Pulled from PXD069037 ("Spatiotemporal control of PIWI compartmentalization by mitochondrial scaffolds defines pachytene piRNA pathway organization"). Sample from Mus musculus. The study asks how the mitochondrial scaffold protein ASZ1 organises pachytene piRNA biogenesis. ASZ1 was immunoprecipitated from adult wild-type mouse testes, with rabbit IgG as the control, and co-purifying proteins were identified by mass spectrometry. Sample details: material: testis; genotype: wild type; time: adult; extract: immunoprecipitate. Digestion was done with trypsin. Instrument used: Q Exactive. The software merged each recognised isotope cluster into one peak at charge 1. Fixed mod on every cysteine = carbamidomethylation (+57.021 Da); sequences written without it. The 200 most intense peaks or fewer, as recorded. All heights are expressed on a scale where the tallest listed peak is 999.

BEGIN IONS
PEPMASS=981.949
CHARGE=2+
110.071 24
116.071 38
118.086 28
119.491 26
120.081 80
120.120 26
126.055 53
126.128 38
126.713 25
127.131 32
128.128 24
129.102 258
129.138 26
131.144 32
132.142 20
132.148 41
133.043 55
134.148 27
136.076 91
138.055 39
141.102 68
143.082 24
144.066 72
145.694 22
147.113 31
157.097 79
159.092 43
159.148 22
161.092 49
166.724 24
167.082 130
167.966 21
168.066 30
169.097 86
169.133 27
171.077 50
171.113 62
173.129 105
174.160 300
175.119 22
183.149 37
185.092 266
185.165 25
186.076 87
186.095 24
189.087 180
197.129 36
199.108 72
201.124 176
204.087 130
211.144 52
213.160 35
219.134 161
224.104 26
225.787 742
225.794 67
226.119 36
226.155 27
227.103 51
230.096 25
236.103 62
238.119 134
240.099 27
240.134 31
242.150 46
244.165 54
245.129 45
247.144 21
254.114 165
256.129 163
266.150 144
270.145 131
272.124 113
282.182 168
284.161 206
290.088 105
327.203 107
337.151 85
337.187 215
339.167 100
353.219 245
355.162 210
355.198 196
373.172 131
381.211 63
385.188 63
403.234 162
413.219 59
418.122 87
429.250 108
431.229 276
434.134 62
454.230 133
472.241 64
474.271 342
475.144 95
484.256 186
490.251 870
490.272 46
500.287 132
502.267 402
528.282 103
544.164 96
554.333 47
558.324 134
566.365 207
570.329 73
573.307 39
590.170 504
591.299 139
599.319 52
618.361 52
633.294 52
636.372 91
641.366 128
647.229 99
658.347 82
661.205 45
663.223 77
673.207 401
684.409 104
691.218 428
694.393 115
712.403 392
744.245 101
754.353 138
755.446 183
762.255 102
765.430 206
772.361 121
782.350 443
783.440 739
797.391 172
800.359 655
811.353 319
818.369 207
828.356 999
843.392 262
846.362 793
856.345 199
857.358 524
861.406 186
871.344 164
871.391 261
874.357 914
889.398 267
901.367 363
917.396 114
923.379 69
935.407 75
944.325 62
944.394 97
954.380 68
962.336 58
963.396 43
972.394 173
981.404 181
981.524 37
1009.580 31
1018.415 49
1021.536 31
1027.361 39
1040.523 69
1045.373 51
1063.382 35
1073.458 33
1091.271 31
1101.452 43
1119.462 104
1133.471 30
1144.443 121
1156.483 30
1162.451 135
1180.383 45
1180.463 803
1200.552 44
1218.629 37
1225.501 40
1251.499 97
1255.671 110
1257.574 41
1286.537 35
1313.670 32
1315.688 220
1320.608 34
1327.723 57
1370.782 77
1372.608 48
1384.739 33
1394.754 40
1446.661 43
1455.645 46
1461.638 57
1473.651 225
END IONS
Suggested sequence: APSVFPLAPCCGDTPSSTV [confident, 99%]
PTMs: only the fixed ones
Chemical formula: C84H131N21O29S2
Calculated monoisotopic mass: 1961.8863 Da
Backbone bonds with an ion: 14 of 18
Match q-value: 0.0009
Neutral mass: 1961.883 Da
Termini: one end was not made by the enzyme
Assignments: 490.251 y5; 1180.463 y11; 783.440 b8; 590.170 int. PCCGD; 691.218 int. PCCGDT; 502.267 b5; 712.403 b7; 474.271 a5; 431.229 int. PSVF; 1473.651 b14; 337.187 b4-H2O; 765.430 b8-H2O; 284.161 int. PSV; 355.198 b4; 484.256 b5-H2O; 755.446 a8; 201.124 y2-H2O; 282.182 int. PLA; 254.114 int. PSS-H2O; 256.129 b3; 219.134 y2; 266.150 int. PSV-H2O; 591.299 y6; 1162.451 y11-H2O; 238.119 b3-H2O; 373.172 int. TPSS; 641.366 int. PSVFPL; 694.393 b7-H2O; 272.124 int. PSS; 429.250 int. FPLA; 327.203 a4; 684.409 a7; 528.282 int. PSVFP; 1251.499 y12; 475.144 int. PCCG; 418.122 int. PCC; 169.097 b2; 120.081 imm. F; 923.379 y9; 1040.523 b10; 141.102 a2; 472.241 y5-H2O; 434.134 int. CGDT; 1461.638 y14; 133.043 imm. C(cam); 599.319 b6; 1372.608 b13; 1455.645 b14-H2O; 1200.552 b11; 1257.574 b12; 118.086 y1